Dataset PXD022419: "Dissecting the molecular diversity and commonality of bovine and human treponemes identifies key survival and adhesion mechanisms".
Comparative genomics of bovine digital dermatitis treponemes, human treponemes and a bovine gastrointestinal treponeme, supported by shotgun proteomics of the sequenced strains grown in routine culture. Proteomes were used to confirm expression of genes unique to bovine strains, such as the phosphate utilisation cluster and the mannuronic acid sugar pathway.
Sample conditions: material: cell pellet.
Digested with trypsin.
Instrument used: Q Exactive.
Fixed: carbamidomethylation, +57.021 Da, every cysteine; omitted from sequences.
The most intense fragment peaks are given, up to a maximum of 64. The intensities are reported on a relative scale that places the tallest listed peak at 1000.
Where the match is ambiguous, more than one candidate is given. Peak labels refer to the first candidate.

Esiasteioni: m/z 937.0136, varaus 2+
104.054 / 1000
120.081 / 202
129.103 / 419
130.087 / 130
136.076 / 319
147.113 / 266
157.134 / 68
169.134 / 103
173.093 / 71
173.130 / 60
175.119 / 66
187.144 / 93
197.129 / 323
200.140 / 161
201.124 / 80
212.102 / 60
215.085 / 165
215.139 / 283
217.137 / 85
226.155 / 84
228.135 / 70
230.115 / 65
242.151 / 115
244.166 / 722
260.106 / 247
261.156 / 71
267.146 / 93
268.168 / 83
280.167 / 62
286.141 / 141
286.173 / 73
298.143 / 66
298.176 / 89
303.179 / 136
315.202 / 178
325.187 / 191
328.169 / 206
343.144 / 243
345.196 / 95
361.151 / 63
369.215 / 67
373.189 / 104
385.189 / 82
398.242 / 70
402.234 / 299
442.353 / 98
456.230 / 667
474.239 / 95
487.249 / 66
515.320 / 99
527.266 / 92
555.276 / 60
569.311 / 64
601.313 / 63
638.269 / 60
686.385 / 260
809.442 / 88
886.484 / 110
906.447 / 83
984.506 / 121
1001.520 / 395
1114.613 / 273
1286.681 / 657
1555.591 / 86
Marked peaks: y1 147.113, y2 244.166, y3 315.202, y4 402.234, y5 515.320, y7 686.385, y9 886.484, y10 1001.520, y11 1114.613, y13 1286.681, b3 260.106, b4 373.189, b5 474.239, y1-H2O 129.103, y1-NH3 130.087, y2-H2O 226.155, y3-NH3 298.176, y10-NH3 984.506, b5-H2O 456.230, b6-H2O 569.311, a4 345.196, int TA 173.093, int TV-CO 173.130, int LT-CO 187.144, int LT-H2O 197.129, int NI-CO 200.140, int TV 201.124, int LT 215.139, int NI 228.135, int ITA-H2O 268.168, int ITA 286.173, int ISAP 369.215, immonium M 104.054
Top candidate: AGMLTITAIDTVGNISAPK
ID confidence: very strong
Modified residues: none | Chemical formula: C81H141N21O27S | Theoretical neutral mass: 1872.0026 Da | Precursor error: +5.3 ppm | Matched intensity: 70% | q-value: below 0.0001 | Measured neutral mass: 1872.013 Da | Order not fixed by the main ion series: A1-M3, T7-A8, T11-V12, G13-N14